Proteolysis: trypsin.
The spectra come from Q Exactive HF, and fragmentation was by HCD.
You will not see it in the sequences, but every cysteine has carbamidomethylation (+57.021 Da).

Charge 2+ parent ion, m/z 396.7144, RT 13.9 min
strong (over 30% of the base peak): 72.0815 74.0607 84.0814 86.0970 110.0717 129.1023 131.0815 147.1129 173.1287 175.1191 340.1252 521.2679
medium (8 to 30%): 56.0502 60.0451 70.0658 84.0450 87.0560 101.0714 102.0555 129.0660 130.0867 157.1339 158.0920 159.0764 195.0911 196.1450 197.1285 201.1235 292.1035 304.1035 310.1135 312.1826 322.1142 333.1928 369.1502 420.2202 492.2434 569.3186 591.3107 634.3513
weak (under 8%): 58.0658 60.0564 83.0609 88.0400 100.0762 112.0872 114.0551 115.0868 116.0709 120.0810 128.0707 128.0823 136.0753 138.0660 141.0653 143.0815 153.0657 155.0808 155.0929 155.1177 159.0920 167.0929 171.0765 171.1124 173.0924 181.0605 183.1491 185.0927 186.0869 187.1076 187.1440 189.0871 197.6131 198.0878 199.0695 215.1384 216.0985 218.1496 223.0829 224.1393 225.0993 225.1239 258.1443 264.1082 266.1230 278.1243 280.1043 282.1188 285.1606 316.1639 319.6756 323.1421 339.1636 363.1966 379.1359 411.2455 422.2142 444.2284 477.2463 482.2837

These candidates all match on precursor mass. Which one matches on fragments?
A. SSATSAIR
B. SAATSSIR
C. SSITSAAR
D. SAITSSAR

(D)
Compare the matched b and y ions: 1 for A, 3 for B, 1 for C and 5 for D.

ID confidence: secure
Ions assigned: 175.1191 y1, 420.2202 y4, 521.2679 y5, 634.3513 y6, 159.0764 b2, 158.0920 y1-17, 316.1639 y3-17, 141.0653 b2-18, 60.0451 a1, 131.0815 a2, 74.0607 imm. T, 86.0970 imm. L/I, 112.0872 imm. R-17